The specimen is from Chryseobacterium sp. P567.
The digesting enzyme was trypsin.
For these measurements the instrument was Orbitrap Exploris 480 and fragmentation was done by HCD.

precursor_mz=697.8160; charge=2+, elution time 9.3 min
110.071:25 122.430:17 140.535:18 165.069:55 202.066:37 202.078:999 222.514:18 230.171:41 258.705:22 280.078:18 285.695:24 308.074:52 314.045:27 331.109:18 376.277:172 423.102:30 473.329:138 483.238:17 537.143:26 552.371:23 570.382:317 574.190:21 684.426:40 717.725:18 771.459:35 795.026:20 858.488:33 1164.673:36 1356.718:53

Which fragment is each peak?
376.277 [y(1)], 473.329 [y(2)], 570.382 [y(3)], 684.426 [y(4)], 771.459 [y(5)], 858.488 [y(6)], 308.074 [b(2)], 423.102 [b(3)], 537.143 [b(4)], 552.371 [y(3)-H2O], 280.078 [a(2)], 230.171 [cleaved tag]

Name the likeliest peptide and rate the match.
M(+15.99)C(+57.02)DNSSNPPK(+229.16)
How sure: very strong